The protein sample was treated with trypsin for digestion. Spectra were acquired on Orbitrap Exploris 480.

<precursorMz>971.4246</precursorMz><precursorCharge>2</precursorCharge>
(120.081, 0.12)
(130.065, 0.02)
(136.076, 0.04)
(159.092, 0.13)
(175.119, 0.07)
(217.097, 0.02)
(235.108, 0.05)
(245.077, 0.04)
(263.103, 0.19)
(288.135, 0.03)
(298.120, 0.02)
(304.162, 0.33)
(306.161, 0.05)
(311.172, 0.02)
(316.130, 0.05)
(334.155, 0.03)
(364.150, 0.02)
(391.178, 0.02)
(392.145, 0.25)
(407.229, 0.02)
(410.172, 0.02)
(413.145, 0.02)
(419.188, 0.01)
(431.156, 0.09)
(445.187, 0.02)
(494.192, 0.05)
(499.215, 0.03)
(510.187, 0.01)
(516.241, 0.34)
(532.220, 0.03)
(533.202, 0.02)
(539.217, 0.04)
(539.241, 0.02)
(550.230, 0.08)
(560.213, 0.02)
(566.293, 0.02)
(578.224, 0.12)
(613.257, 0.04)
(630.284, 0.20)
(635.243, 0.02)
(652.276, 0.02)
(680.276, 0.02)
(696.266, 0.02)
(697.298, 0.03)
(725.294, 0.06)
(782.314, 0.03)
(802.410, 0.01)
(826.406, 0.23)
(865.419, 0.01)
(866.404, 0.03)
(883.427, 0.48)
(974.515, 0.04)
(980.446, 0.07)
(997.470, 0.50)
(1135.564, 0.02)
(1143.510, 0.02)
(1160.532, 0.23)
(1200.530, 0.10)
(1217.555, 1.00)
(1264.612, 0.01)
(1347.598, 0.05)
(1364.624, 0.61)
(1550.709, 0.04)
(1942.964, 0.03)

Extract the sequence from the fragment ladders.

Precursor neutral mass is 1940.835 Da (m/z 971.4246, charge state 2+).

From a start of water plus a proton (19.018), the y ions read from the C-terminal end:
y1 175.119: +156.101 = R
y2 304.162: +129.043 = E
y3 419.188: +115.026 = D
y4 516.241: +97.053 = P
y5 630.284: +114.043 = N
y7 826.406: +196.122 = a gap consistent with P + V
y8 883.427: +57.021 = G
y9 997.470: +114.043 = N
y10 1160.532: +163.062 = Y
y11 1217.555: +57.023 = G
y12 1364.624: +147.069 = F
y13 1550.709: +186.085 = W
What is left from the last y ion to MH+: 391.13 = a gap, not read here

The b ladder begins at 1.007 (a proton) and is read from the N-terminus:
b2 263.103: +262.096 = a gap consistent with D + F, or M + M
b3 392.145: +129.042 = E
b4 578.224: +186.079 = W
b5 725.294: +147.070 = F
b6 782.314: +57.020 = G

So far the sequence reads <262.096>EWFGYNG<196.122>NPDER, with masses in place of the unread parts.

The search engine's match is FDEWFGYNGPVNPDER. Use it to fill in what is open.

- FD: calculated 262.095, observed 262.096
- PV: calculated 196.121, observed 196.122
The whole peptide comes to 1940.833 Da, against 1940.835 measured.

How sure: confident
Peak annotations: 120.08 is immonium F; 136.08 is immonium Y; 159.09 is immonium W; 175.12 is y1; 235.11 is a2; 245.08 is internal-DE; 263.10 is b2; 288.14 is internal-EW-28; 298.12 is internal-EW-18; 304.16 is y2; 306.16 is internal-WF-28; 311.17 is internal-PVN; 316.13 is internal-EW; 334.16 is internal-WF; 364.15 is a3; 391.18 is internal-WFG; 392.15 is b3; 413.15 is internal-DEW-18; 419.19 is y3; 431.16 is internal-DEW; 499.22 is y4-17; 516.24 is y4; 550.23 is a4; 560.21 is b4-18; 578.22 is b4; 613.26 is y5-17; 630.28 is y5; 697.30 is a5; 725.29 is b5; 782.31 is b6; 826.41 is y7; 865.42 is y8-18; 866.40 is y8-17; 883.43 is y8; 980.45 is y9-17; 997.47 is y9; 1143.51 is y10-17; 1160.53 is y10; 1200.53 is y11-17; 1217.56 is y11; 1347.60 is y12-17; 1364.62 is y12; 1550.71 is y13